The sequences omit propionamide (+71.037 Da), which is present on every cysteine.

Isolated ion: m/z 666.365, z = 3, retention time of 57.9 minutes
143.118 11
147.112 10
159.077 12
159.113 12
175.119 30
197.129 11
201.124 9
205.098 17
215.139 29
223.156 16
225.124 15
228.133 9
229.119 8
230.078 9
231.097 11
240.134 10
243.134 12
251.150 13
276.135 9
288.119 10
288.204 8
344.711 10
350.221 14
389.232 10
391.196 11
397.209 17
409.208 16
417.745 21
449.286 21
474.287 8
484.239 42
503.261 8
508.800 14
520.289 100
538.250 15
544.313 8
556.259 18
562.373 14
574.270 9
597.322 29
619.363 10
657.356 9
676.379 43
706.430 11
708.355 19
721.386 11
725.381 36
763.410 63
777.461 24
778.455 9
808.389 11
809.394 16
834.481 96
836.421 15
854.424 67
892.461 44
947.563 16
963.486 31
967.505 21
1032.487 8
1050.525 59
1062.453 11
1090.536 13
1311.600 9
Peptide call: HIVVISGAGISAESGVPTFR
Probability correct: 0.99
Mods: none | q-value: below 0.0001 | Organism: Bos taurus | Observed mass: 1996.073 Da | Residues whose order the peaks leave open: H1-I2, S6-G7, P17-F19
Fragment annotation:
143.118 11 ?
147.112 10 ?
159.077 12 internal-SA
159.113 12 ?
175.119 30 y1
197.129 11 internal-VP
201.124 9 internal-IS
205.098 17 ?
215.139 29 ?
223.156 16 a2
225.124 15 ?
228.133 9 ?
229.119 8 ?
230.078 9 ?
231.097 11 ?
240.134 10 ?
243.134 12 ?
251.150 13 b2
276.135 9 ?
288.119 10 internal-SAE
288.204 8 ?
344.711 10 b7-18(2+)
350.221 14 b3
389.232 10 b8(2+)
391.196 11 ?
397.209 17 ?
409.208 16 ?
417.745 21 b9(2+)
449.286 21 b4
474.287 8 b10(2+)
484.239 42 ?
503.261 8 y4-17
508.800 14 b11-18(2+)
520.289 100 y4
538.250 15 ?
544.313 8 b12-18(2+)
556.259 18 ?
562.373 14 b5
574.270 9 ?
597.322 29 ?
619.363 10 y5
657.356 9 ?
676.379 43 y6
706.430 11 b7
708.355 19 ?
721.386 11 ?
725.381 36 ?
763.410 63 y7
777.461 24 b8
778.455 9 ?
808.389 11 ?
809.394 16 ?
834.481 96 b9
836.421 15 ?
854.424 67 ?
892.461 44 y8
947.563 16 b10
963.486 31 y9
967.505 21 ?
1032.487 8 ?
1050.525 59 y10
1062.453 11 ?
1090.536 13 ?
1311.600 9 ?

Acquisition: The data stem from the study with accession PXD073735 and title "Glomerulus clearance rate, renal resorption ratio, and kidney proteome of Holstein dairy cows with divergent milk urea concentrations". The material is from Bos taurus. Experimental condition: strain: German Holstein; material: kidney cortex and medulla; medium: total mixed ration, 15% crude protein. The protein sample was treated with trypsin for digestion. Analysis was carried out on Q Exactive HF.